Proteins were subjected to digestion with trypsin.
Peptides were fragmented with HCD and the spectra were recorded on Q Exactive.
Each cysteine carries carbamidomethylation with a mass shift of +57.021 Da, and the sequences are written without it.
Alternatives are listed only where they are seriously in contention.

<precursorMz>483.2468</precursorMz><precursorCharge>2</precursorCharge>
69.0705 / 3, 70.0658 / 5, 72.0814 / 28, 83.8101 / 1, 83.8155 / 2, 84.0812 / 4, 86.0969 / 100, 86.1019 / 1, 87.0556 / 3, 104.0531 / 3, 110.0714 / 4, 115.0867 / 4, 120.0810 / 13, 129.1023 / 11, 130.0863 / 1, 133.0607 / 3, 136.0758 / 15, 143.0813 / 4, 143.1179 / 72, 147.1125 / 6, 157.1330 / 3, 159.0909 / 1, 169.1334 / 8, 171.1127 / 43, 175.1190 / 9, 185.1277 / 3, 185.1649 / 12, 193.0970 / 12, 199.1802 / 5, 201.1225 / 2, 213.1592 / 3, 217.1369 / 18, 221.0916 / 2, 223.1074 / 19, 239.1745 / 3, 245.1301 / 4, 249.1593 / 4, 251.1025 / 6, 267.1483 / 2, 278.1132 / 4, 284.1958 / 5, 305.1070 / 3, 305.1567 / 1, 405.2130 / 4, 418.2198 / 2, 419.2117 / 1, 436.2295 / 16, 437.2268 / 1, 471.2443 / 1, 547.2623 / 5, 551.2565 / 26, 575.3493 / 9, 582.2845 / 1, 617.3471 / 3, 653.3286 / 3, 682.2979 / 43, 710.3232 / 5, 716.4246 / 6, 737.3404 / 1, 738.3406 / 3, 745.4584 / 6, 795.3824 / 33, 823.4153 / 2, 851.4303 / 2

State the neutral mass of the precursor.
First m/z − 1.00728, then × 2: 964.479 Da.

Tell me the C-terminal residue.
Arginine, i.e. R.

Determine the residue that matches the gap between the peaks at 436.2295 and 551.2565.
They sit 115.0270 apart, and that matches aspartate (D) (residue mass 115.0269).

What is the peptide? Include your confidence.
#1 AVIMDNFR | 99%

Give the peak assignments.
72.0814	V immonium
86.0969	L/I immonium
87.0556	N immonium
104.0531	M immonium
120.0810	F immonium
143.1179	a2
171.1127	b2
175.1190	y1
185.1649	VI-CO internal
213.1592	VI internal
217.1369	IM-CO internal
245.1301	IM internal
284.1958	b3
305.1567	y2-NH3
418.2198	y3-H2O
436.2295	y3
551.2565	y4
682.2979	y5
795.3824	y6

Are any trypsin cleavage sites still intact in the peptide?
Count: 0.